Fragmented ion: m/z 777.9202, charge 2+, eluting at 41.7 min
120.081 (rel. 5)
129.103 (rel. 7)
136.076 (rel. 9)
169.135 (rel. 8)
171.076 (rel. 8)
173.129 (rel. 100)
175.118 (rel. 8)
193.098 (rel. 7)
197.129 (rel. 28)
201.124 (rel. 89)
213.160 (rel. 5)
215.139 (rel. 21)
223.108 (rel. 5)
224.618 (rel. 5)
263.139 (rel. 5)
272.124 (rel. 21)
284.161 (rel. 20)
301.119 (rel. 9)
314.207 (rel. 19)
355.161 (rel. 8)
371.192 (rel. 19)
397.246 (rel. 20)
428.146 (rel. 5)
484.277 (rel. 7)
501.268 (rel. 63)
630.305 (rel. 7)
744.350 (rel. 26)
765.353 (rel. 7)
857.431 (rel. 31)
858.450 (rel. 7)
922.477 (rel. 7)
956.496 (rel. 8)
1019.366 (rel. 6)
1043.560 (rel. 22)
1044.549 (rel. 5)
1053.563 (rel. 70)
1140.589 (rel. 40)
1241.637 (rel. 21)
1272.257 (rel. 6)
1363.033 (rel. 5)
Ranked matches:
1. SILTSPVLNEPAADK, probable
Modifications: none
Elemental formula: C68H115N17O24
Mass error: -2.7 ppm
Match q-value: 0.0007
From protein: RNase III domain-containing protein (SMACR_05079, A0A8S8ZWS2)
Protein positions: 254-268
Neutral mass: 1553.826 Da
Stretches of unproven order: S1-I2, P11-K15
Peak labels:
173.129  a2
201.124  b2
1053.563  y10
501.268  y5
1140.589  y11
857.431  y8
197.129  internal PV
744.350  y7
215.139  internal LT
1241.637  y12
284.161  internal SPV
397.246  b4-H2O
314.207  b3
355.161  internal PAAD
169.135  internal PV-CO
956.496  y9
484.277  b5-H2O
129.103  y1-H2O
630.305  y6
213.160  internal VL

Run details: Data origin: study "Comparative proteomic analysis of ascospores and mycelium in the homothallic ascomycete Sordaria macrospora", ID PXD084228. Taxonomy: Sordaria macrospora. Sample details: genotype: wild type; medium: SWG medium. For digestion, trypsin was used. How were the spectra acquired? On Q Exactive HF, using HCD.